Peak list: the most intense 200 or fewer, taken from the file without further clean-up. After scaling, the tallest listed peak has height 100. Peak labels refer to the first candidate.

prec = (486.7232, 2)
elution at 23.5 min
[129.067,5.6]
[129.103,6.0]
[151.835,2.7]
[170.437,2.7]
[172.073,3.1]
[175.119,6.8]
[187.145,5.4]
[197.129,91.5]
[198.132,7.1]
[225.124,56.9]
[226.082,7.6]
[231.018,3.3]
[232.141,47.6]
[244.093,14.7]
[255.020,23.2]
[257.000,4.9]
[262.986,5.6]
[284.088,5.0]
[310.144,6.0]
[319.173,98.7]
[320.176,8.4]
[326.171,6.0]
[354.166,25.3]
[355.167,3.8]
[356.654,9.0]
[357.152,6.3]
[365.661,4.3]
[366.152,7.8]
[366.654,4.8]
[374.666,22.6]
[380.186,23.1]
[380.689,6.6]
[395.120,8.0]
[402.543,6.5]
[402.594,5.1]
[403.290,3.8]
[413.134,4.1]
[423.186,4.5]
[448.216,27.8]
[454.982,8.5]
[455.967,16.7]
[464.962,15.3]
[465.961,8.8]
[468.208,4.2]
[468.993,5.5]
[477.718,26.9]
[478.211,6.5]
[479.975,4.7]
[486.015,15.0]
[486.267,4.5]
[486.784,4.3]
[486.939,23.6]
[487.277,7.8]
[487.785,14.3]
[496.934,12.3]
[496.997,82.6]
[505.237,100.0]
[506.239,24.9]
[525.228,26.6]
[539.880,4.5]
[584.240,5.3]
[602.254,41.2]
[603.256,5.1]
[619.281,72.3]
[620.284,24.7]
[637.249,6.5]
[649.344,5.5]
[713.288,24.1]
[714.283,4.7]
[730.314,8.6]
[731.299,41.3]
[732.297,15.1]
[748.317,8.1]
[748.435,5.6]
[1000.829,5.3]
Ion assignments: 175.119 = y1; 232.141 = y2; 319.173 = y3; 448.216 = y4; 505.237 = y5; 619.281 = y6; 310.144 = y6 2+; 748.317 = y7; 374.666 = y7 2+; 225.124 = b2; 354.166 = b3; 468.208 = b4; 525.228 = b5; 602.254 = y6-NH3; 730.314 = y7-H2O; 731.299 = y7-NH3; 365.661 = y7-H2O 2+; 366.152 = y7-NH3 2+; 637.249 = b6-NH3; 197.129 = a2; 326.171 = a3; 477.718 = precursor-H2O 2+; 478.211 = precursor-NH3 2+; 172.073 = int. NG; 226.082 = int. EN-H2O; 244.093 = int. EN; 198.132 = a2 iso1; 320.176 = y3 iso1; 355.167 = b3 iso1; 366.654 = y7-NH3 2+ iso1; 506.239 = y5 iso1; 603.256 = y6-NH3 iso1; 620.284 = y6 iso1; 732.297 = y7-NH3 iso1
Likeliest peptide: [Gln->pyro-Glu]-QIENGESGR (0.99)
Modified residues: cyclisation to pyroglutamate on the N-terminus; Formula: C38H61N13O17; Monoisotopic mass: 971.4308 Da; Mass error: +1.0 ppm; Bonds covered: 7 of 8; Species: Homo sapiens; Stretches of unproven order: Q1-I2

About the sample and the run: Sample origin: Homo sapiens. Protease used: trypsin. The data were collected using HCD fragmentation.